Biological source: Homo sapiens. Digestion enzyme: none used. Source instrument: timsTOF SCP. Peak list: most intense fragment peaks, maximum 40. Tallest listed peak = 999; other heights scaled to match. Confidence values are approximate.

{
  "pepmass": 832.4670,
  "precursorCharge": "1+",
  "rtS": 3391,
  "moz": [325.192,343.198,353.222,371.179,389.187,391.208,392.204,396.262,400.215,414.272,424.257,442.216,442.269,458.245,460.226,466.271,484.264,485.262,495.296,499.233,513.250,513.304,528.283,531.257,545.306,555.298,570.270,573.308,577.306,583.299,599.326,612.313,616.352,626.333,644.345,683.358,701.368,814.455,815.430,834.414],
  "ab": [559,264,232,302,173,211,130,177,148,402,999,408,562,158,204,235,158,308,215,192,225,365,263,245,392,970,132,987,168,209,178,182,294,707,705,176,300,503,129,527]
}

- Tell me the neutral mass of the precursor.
  Neutral mass: 831.460 Da; formula: (m/z − 1.00728) × 1.

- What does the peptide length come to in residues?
  Its length is 9 residues.

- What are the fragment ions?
  b5-H2O: 424.257
b6: 573.308
b6-H2O: 555.298
b7-H2O: 626.333
b7: 644.345
b5: 442.269
b4-H2O: 325.192
precursor-H2O: 814.455
a5: 414.272
a6: 545.306
b8: 701.368
a7: 616.352
b4: 343.198
y4: 391.208
b8-H2O: 683.358
int. ASVM: 389.187
y6: 577.306
precursor-NH3: 815.430

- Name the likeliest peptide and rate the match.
  ALASVMAGL, fairly confident, 95%

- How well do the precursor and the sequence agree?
  Calculated m/z 832.4597 implies an error of +8.8 ppm.

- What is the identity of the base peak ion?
  The ion at m/z 424.257 is b5-H2O, corresponding to the first 5 residues (ALASV), charge 1+ after loss of water.

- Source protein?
  Cationic amino acid transporter 2 (SLC7A2, P52569), residues 76 to 84.

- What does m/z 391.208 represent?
  The signal at m/z 391.208 corresponds to y4, namely the last 4 residues (MAGL), charge 1+.